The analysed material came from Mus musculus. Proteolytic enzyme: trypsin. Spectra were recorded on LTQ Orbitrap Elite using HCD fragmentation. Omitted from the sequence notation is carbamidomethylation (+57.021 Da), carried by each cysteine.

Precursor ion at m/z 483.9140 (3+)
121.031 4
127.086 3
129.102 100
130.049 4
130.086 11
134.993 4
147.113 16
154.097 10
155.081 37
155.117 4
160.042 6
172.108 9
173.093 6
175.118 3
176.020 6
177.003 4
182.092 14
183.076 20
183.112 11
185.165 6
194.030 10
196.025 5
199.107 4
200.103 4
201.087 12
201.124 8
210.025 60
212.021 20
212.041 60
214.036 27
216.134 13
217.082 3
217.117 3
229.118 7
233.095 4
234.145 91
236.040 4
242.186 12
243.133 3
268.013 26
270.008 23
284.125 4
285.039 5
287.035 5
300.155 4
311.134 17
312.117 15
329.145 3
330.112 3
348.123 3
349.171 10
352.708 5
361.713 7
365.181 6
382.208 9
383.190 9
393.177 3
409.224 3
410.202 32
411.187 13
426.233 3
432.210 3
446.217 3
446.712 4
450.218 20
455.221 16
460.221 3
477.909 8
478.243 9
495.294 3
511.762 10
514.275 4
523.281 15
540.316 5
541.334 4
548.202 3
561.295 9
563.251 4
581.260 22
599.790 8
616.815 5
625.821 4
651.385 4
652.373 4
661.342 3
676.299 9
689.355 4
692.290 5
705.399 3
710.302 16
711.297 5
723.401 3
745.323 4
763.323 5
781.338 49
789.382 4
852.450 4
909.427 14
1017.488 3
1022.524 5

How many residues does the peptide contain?
13 amino acid residues.

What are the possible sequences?
QAEVLKAEMTDSK
Estimated probability: 0.99
Other candidates: nothing close

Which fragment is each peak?
129.102,y1-H2O
234.145,y2
781.338,y7
410.202,b4-H2O
581.260,y5
183.076,b2-NH3
450.218,y4
311.134,b3-H2O
147.113,y1
455.221,y8(2+)
710.302,y6
312.117,b3-NH3
523.281,b5-H2O
182.092,b2-H2O
909.427,y8
411.187,b4-NH3
216.134,y2-H2O
242.186,LK internal
201.087,AE internal
130.086,y1-NH3
511.762,y9(2+)
349.171,y3
172.108,a2
478.243,p-H2O(3+)+i
561.295,y10(2+)
201.124,EV-CO internal
599.790,b11-H2O(2+)
477.909,p-H2O(3+)
361.713,b7-H2O(2+)
229.118,EV internal
173.093,AE-CO internal
616.815,y11-H2O(2+)
692.290,y6-H2O
763.323,y7-H2O
1022.524,y9
625.821,y11(2+)
651.385,b6-H2O
852.450,b8-NH3
233.095,MT internal
200.103,b2
563.251,y5-H2O
446.712,y8-NH3(2+)
300.155,AEV internal
348.123,MTD internal
723.401,b7-NH3
217.117,y2-NH3
329.145,b3
446.217,y8-H2O(2+)
432.210,y4-H2O
330.112,MTD-H2O internal
661.342,y12(2+)
460.221,KAEM internal
217.082,TD internal
426.233,b8-H2O(2+)

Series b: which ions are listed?
b2 and b3.

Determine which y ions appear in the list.
y1, y2, y3, y4, y5, y6, y7, y8, y9, y10, y11 and y12.